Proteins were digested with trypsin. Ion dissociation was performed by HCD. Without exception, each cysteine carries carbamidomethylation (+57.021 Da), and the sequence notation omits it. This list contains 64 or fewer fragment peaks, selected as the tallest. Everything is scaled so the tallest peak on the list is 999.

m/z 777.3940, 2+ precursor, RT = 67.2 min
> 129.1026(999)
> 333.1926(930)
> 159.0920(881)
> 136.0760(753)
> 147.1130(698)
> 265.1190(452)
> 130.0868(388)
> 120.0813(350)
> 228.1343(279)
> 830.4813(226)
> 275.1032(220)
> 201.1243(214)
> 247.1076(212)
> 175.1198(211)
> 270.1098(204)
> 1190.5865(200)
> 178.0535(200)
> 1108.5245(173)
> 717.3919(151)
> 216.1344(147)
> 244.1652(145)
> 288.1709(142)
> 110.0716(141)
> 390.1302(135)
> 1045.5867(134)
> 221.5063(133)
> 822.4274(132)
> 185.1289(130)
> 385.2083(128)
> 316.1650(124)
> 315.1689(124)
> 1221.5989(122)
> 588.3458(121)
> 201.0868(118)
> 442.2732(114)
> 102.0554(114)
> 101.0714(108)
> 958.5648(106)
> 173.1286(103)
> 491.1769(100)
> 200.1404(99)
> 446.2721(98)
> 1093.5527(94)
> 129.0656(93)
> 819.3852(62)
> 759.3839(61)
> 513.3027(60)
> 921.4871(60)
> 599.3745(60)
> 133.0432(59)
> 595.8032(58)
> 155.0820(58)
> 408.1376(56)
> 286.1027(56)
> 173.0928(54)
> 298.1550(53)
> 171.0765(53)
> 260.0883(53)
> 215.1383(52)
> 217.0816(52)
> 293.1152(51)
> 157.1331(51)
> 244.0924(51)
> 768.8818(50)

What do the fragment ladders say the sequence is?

The precursor's neutral mass is 1552.773 Da, given m/z 777.3940 and charge 2+.

Beginning at water plus a proton (19.018), read the y ions from the C-terminus:
y1 147.1130: +128.0952 = K
y2 333.1926: +186.0796 = W
y3 446.2721: +113.0795 = L/I
y5 588.3458: +142.0737 = perhaps A + A
y6 717.3919: +129.0461 = E
y7 830.4813: +113.0894 = L/I
y8 958.5648: +128.0835 = K
y9 1045.5867: +87.0219 = S
Subtract the last y ion from the whole peptide (MH+): 508.19 = an unresolved gap

The b ladder begins at 1.007 (a proton) and is read from the N-terminus:
b2 293.1152: +292.1079 = maybe E + Y; order not shown
b3 408.1376: +115.0224 = D
b 1108.5245: +700.3869 = an unresolved gap
b 1221.5989: +113.0744 = L/I
From the last b ion to the whole peptide (MH+ - H2O): 314.17 = maybe K + W; order not shown

Joining the ladders at b 408.1376 and y 1045.5867: 101.06 = T

That gives (292.1079 Da)DTSKLE(142.0737 Da)LWK; these steps do not settle the rest. Mass does not tell L from I, so L stands for either.

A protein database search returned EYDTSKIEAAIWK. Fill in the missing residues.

- EY: calculated 292.106, observed 292.1079
- AA: calculated 142.074, observed 142.0737
Peptide mass: 1552.777 Da (calculated).

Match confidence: 0.99
Peaks accounted for: 102.0554 a1; 129.1026 y1-H2O; 130.0868 y1-NH3; 136.0760 Y immonium; 147.1130 y1; 157.1331 internal AI-CO; 159.0920 W immonium; 173.0928 internal EA-CO; 185.1289 internal AI; 201.0868 internal EA; 216.1344 internal SK; 217.0816 internal DT; 265.1190 a2; 275.1032 b2-H2O; 293.1152 b2; 316.1650 y2-NH3; 333.1926 y2; 385.2083 internal IEAA; 390.1302 b3-H2O; 408.1376 b3; 446.2721 y3; 491.1769 b4-H2O; 588.3458 y5; 717.3919 y6; 768.8818 prec-NH3++; 819.3852 b7-H2O; 830.4813 y7; 958.5648 y8; 1045.5867 y9; 1108.5245 b10; 1221.5989 b11